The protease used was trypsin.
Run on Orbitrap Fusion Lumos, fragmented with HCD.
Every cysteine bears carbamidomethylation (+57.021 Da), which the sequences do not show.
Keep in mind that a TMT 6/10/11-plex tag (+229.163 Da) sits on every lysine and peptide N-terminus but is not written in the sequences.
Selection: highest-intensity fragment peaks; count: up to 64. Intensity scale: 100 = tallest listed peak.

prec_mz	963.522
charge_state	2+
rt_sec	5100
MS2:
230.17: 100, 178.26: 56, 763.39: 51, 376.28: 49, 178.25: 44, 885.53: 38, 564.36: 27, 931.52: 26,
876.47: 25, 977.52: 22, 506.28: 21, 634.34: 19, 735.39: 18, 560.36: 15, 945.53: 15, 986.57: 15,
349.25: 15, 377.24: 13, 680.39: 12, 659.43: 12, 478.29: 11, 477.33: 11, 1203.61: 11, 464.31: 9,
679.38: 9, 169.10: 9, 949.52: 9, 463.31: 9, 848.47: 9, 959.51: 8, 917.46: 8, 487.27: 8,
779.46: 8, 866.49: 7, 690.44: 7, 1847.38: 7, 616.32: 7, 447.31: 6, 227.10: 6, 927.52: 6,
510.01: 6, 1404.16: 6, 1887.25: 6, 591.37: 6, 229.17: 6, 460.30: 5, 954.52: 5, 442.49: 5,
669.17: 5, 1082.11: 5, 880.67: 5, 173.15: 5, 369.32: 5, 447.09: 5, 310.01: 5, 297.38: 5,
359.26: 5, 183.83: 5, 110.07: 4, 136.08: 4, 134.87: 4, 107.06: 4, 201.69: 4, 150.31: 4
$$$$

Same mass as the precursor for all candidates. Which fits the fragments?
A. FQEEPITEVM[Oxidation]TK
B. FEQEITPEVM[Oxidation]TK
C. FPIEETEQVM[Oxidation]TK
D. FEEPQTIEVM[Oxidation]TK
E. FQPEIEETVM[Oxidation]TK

Option B, FEQEITPEVM[Oxidation]TK. Looking at matched b and y ions, we get 6 for A, 10 for B, 4 for C, 5 for D and 4 for E.

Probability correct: 99%
Fragment ions:
230.17  intact tag
349.25  a1
376.28  y1
377.24  b1
460.30  y2-NH3
477.33  y2
478.29  a2
506.28  b2
560.36  y3-CH4SO
634.34  b3
659.43  y4-CH4SO
735.39  a4
763.39  b4
848.47  a5
876.47  b5
885.53  y6-CH4SO
931.52  y6-H2O
949.52  y6
954.52  p-H2O^2+
959.51  b6-H2O
977.52  b6
986.57  y7-CH4SO
1203.61  b8